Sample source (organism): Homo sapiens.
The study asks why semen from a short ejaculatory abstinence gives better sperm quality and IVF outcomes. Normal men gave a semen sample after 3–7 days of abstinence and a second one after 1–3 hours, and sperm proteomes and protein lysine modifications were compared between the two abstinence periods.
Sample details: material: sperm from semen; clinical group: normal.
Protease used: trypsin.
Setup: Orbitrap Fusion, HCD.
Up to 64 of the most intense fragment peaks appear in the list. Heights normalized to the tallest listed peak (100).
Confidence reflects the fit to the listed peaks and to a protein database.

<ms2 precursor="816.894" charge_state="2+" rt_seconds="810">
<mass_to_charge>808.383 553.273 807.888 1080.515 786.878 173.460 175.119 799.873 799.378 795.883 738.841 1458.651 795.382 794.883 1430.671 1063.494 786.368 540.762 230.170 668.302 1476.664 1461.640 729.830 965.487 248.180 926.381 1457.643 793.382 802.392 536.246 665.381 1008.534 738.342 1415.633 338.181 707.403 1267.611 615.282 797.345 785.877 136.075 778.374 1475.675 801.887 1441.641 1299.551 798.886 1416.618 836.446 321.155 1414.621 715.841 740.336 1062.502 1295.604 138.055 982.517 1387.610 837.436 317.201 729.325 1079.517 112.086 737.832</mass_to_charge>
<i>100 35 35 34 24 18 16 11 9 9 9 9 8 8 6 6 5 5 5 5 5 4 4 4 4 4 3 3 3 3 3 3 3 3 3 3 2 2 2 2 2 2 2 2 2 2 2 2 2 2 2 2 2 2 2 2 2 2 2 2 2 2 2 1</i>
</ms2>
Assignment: (+229.16)-SSFREEDNTYR (prob. 99%)
Modifications: a TMT 6/10/11-plex tag on the N-terminus
Intensity explained: 61%
Bonds covered: 8 of 10
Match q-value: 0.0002
Source protein: AP-1 complex subunit gamma-1 (AP1G1, O43747)
Residues: 36-46
Taxon: Homo sapiens
Peak labels:
| m/z | ion |
|---|---|
| 808.38 | prec-NH3++ |
| 553.27 | y4 |
| 807.89 | prec-H2O++ |
| 1080.52 | b7 |
| 175.12 | y1 |
| 1063.49 | b7-NH3 |
| 540.76 | b7++ |
| 230.17 | whole tag |
| 668.30 | y5 |
| 729.83 | b10++ |
| 965.49 | b6 |
| 926.38 | y7 |
| 536.25 | y4-NH3 |
| 338.18 | y2 |
| 707.40 | b4 |
| 1267.61 | a9 |
| 615.28 | y9++ |
| 797.35 | y6 |
| 136.08 | Y immonium |
| 1441.64 | b10-NH3 |
| 1299.55 | y10-NH3 |
| 836.45 | b5 |
| 321.16 | y2-NH3 |
| 1062.50 | b7-H2O |
| 1295.60 | b9 |
| 317.20 | b1 |
| 112.09 | R-NH3 immonium |